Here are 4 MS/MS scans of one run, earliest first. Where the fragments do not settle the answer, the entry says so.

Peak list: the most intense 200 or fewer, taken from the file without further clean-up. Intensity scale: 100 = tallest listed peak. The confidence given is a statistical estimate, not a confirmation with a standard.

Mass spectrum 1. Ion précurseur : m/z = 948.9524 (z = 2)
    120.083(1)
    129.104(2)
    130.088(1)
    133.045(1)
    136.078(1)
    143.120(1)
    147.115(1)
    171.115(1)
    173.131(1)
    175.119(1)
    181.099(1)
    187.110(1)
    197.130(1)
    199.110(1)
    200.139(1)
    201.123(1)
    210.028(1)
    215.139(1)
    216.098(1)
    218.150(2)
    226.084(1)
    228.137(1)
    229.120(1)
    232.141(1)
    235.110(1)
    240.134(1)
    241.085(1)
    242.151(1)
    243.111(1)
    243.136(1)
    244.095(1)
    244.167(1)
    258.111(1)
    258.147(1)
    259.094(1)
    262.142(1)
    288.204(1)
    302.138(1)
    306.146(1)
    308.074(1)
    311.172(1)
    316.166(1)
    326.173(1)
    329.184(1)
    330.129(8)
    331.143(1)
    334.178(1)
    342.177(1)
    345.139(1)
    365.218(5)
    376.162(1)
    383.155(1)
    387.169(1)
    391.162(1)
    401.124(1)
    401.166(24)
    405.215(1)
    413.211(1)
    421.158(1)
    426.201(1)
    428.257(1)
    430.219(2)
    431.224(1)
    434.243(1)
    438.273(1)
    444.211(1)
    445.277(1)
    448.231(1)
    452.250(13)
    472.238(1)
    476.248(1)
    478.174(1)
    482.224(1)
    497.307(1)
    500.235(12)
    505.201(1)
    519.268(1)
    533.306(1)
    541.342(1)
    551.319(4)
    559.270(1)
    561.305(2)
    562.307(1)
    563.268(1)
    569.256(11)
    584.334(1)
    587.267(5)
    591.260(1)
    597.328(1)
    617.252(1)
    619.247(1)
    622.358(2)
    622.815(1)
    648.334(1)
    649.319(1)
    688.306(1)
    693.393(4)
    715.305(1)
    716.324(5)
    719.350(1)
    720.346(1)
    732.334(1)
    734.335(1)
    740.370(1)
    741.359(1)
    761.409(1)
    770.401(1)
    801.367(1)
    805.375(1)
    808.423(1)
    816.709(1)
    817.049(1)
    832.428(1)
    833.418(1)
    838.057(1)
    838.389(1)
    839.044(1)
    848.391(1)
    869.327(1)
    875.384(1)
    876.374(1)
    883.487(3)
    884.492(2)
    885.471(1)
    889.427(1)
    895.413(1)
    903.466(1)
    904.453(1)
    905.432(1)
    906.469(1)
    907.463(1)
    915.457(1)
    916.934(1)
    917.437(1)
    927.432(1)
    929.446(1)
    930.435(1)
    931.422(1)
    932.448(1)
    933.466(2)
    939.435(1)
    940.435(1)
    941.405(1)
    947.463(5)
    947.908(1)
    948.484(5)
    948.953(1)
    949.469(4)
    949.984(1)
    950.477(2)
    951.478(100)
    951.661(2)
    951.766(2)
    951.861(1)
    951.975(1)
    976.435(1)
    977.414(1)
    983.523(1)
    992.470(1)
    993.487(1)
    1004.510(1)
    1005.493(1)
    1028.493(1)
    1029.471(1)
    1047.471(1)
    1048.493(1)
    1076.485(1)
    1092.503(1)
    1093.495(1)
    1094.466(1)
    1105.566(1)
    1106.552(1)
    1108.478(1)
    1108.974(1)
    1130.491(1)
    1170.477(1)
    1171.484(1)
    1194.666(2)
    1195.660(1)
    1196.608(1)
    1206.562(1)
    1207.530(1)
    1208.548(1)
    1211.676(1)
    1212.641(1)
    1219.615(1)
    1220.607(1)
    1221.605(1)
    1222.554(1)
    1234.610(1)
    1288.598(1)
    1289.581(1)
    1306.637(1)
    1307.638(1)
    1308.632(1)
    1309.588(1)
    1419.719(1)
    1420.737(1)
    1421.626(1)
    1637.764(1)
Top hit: no confident match

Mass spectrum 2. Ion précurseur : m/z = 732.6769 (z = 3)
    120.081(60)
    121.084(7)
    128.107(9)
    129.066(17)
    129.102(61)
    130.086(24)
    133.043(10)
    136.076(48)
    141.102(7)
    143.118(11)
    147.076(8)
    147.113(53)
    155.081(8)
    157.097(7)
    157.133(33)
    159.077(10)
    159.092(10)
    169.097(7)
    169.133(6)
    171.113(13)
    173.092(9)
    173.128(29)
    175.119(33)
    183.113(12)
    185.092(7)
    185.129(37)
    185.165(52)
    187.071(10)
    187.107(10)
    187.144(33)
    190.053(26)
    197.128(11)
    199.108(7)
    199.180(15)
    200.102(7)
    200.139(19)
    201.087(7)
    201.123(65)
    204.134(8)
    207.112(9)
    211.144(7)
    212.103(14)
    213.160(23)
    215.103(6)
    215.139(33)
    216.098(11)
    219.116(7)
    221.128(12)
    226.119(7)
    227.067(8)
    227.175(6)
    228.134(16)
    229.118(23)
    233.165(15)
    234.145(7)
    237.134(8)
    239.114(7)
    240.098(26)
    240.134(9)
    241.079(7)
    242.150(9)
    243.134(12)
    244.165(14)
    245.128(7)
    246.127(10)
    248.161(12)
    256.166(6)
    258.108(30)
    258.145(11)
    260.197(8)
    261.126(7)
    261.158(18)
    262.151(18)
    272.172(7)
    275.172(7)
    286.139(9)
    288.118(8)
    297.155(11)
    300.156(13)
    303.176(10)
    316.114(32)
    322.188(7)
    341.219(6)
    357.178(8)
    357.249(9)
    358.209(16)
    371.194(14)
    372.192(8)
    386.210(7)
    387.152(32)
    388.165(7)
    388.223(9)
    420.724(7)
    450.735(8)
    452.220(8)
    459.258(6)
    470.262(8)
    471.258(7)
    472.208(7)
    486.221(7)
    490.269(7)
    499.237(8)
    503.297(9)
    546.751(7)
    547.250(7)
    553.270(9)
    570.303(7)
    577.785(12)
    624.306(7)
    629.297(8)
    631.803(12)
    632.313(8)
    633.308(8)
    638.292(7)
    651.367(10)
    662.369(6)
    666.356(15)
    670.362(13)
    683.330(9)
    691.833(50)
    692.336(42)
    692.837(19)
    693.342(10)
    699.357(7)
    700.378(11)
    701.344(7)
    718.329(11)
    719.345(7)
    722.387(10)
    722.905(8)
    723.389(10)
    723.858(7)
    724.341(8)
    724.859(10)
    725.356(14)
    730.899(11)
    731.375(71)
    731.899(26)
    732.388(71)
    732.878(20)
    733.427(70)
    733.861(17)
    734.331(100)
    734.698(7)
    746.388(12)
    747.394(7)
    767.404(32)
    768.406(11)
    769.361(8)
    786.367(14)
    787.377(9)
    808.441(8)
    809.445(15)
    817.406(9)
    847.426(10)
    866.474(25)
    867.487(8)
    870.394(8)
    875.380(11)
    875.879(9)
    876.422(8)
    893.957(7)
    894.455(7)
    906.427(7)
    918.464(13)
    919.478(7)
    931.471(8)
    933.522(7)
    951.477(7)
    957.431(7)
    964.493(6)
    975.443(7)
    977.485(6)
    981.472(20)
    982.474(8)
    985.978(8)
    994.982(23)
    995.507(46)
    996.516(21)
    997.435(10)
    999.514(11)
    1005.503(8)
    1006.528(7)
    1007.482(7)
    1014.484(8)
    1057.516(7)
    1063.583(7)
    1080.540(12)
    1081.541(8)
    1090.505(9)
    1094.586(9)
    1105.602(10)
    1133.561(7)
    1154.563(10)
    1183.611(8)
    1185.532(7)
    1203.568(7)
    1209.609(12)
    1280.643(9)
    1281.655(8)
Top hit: unassigned

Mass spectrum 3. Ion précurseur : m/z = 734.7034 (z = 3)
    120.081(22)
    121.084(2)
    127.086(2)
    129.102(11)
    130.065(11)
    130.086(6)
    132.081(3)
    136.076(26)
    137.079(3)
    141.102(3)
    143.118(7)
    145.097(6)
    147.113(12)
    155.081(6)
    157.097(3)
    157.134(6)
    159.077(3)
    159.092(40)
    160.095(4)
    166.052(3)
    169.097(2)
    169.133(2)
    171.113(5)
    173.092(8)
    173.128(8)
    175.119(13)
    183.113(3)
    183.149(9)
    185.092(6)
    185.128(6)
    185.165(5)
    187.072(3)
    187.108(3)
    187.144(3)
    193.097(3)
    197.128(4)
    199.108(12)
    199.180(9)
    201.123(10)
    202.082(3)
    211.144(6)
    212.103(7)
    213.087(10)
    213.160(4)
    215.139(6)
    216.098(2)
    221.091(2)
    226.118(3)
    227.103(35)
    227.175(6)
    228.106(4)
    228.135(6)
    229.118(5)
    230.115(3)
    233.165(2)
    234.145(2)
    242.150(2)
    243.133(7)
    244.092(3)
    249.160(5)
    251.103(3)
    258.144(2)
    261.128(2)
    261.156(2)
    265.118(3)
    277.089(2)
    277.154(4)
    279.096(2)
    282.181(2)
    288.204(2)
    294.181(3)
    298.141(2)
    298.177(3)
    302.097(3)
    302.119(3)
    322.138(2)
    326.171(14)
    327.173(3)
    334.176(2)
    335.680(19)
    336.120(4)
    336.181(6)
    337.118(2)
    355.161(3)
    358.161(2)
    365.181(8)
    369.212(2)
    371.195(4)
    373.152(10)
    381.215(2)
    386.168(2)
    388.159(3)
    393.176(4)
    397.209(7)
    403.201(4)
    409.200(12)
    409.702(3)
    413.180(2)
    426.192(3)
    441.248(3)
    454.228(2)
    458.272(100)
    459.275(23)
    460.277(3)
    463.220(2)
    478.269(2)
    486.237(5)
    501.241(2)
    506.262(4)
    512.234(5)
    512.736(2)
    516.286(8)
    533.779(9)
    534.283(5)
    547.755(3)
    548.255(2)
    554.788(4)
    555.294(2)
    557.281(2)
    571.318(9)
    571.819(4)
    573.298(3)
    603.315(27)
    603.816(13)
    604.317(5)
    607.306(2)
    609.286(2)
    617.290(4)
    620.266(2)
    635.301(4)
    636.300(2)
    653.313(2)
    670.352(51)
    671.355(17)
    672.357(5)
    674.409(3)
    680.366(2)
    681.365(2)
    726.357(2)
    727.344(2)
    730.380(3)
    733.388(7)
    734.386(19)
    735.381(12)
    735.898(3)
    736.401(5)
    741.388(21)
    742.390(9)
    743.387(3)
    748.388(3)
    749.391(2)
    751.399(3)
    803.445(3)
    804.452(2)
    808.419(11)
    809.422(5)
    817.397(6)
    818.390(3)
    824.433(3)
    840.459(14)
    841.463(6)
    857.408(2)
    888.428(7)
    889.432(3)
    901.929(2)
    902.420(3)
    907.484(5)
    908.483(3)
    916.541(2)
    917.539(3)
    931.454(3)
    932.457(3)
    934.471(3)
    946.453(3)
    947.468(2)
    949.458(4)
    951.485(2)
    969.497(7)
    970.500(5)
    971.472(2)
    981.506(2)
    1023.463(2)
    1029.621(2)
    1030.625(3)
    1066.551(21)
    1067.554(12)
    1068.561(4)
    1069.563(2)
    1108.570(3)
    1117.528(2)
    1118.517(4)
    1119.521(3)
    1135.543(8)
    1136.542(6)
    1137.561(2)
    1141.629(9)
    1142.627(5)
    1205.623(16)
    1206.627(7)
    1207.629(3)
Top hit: no peptide assigned

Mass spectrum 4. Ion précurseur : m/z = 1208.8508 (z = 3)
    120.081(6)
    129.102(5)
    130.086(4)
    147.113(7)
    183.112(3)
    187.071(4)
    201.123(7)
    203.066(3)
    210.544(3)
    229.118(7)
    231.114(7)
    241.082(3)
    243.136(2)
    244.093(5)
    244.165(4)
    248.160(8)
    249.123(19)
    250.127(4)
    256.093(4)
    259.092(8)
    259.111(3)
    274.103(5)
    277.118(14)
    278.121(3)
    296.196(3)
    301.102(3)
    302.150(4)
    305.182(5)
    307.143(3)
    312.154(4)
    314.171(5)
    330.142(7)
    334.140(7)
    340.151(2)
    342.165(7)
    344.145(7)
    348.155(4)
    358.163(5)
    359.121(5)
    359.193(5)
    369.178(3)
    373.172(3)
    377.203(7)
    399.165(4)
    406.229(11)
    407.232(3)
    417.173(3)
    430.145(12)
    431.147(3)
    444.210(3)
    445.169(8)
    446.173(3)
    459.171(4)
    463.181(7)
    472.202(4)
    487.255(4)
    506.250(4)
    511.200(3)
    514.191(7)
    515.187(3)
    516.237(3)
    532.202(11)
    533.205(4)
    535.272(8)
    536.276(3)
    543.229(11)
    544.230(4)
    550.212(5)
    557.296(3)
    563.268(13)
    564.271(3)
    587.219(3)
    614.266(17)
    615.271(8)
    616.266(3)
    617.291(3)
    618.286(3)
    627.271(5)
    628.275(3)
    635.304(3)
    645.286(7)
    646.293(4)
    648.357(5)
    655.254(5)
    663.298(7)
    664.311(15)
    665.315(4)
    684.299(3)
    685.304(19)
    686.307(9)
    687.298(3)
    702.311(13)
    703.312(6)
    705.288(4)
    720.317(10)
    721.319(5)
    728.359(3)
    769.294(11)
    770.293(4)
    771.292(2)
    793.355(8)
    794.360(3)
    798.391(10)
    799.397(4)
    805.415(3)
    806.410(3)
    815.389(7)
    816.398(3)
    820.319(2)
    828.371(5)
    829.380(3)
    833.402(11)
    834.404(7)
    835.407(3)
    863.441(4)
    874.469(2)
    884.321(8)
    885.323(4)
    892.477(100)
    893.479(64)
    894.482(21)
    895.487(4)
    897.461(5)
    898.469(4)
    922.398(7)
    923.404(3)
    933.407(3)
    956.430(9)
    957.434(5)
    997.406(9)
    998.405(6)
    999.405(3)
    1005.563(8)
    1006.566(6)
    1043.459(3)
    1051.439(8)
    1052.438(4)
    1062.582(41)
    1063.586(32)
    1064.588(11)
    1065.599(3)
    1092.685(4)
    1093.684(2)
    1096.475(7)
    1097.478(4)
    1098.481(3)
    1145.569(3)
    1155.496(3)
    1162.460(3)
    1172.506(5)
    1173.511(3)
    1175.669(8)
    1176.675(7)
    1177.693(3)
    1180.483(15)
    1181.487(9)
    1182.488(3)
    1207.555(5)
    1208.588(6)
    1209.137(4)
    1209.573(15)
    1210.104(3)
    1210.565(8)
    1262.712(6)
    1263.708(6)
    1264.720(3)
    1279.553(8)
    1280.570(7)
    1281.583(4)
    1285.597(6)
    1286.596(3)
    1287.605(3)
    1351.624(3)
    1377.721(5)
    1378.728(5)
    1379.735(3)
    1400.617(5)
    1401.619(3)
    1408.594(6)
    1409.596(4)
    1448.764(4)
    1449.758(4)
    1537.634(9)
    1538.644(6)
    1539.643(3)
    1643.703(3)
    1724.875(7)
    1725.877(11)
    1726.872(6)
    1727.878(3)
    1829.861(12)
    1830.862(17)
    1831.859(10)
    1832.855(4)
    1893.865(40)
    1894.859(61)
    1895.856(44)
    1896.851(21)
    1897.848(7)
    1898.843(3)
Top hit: none found

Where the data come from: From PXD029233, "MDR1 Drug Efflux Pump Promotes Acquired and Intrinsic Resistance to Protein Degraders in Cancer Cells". The origin of the sample is Homo sapiens. Recorded for this sample: strain: SUM159; material: cancer cells; resistance: MZ1-resistant; extract: total proteome. Enzyme used for proteolysis: trypsin. Precursor fragmentation: HCD.